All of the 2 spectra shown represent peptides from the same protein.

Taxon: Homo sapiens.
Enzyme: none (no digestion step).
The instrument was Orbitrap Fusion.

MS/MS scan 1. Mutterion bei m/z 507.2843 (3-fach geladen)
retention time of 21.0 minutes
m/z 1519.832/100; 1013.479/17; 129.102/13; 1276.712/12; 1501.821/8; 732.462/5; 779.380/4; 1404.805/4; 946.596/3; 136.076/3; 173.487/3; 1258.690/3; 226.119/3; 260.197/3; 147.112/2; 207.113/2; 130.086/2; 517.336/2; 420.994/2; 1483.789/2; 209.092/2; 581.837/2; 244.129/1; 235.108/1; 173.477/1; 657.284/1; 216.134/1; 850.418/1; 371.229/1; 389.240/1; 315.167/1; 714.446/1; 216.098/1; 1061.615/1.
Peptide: DKNTDTLSKKELK
Match confidence: 0.99
Ion assignments: {"y1 +K": 147.112, "y2 +L": 260.197, "y3 +E": 389.240, "y4 +K": 517.336, "y6 +SK": 732.462, "y8 +TL": 946.596, "y9 +D": 1061.615, "y10(2+) +T": 581.837, "y11 +N": 1276.712, "y12 +K": 1404.805, "b2 +DK": 244.129, "y1-18": 129.102, "y1-17": 130.086, "y3-18": 371.229, "y6-18": 714.446, "y11-18": 1258.690, "b2-18": 226.119, "b6-18": 657.284, "a2": 216.134, "prec": 1519.832}

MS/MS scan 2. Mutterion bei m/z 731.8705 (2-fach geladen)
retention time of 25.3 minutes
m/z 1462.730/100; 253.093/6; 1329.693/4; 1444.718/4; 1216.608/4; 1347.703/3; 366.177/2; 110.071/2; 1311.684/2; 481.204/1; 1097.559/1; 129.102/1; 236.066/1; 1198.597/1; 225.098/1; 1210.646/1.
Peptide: DHLDIDHNKKID
Match confidence: 0.99
Ion assignments: {"y9": 1097.559, "y10 +L": 1210.646, "y11 +H": 1347.703, "b2 +DH": 253.093, "b3 +L": 366.177, "b4 +D": 481.204, "b10": 1216.608, "b11 +I": 1329.693, "b10-18": 1198.597, "b11-18": 1311.684, "a2": 225.098, "prec": 1462.730, "immonium H": 110.071}

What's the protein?
Filaggrin (FLG, P20930).